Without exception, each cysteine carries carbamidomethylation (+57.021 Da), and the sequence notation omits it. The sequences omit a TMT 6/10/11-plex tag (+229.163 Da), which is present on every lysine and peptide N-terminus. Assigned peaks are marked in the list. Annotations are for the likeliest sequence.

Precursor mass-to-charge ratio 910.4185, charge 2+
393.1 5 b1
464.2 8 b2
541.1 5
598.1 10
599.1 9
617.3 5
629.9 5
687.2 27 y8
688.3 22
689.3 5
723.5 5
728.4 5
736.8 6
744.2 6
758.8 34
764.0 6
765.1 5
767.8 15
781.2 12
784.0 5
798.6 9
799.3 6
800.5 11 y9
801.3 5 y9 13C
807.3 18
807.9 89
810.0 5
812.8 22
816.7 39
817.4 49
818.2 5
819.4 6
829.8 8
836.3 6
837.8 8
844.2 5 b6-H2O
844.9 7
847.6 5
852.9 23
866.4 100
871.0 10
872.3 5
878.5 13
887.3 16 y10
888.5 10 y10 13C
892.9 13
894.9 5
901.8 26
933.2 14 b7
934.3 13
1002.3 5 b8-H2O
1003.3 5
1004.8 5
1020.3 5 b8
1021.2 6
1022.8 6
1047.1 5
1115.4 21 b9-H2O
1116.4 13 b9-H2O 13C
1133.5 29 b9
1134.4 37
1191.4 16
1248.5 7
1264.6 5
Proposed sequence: YASGS[Phospho]SASLGGPESAVA
P(correct): 50%
Other candidates: YASGSS[Phospho]ASLGGPESAVA, probability 20%; YAS[Phospho]GSSASLGGPESAVA, probability 15%
Positional isomers that this scan does not fully resolve.
Species: Homo sapiens

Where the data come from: Sample species: Homo sapiens. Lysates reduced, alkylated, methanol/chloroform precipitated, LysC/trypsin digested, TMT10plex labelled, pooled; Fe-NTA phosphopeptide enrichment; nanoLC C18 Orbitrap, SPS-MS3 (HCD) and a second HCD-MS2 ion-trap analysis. Sample details: material: liver biopsy; clinical group: chronic hepatitis C virus infection; treatment: before and after direct-acting antiviral therapy mixed in TMT plex. Analysis was carried out on Orbitrap Fusion. The fragment scans are low resolution (about ±0.5 m/z).